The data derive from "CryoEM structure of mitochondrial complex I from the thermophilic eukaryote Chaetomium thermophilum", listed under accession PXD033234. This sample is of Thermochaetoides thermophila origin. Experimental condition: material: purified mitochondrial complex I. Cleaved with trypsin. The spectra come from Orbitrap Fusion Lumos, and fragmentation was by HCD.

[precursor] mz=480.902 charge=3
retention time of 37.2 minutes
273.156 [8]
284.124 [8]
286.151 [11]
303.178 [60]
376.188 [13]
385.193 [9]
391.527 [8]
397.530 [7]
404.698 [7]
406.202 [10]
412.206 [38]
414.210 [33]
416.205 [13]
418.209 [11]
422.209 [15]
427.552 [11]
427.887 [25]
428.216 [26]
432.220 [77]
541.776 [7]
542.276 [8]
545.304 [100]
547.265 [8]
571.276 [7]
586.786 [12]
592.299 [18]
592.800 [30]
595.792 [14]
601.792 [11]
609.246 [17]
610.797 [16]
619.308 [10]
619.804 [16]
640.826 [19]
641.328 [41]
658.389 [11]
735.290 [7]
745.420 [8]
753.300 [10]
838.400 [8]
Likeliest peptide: ASPTEVSSILEQR plus an aluminium ion in place of three protons (+23.958 Da), site not determined [0.90]
Annotation: 303.178: y2; 432.220: y3; 545.304: y4; 273.156: y4 2+; 658.389: y5; 745.420: y6; 428.216: y11 3+; 609.246: b6; 286.151: y2-NH3; 414.210: y3-H2O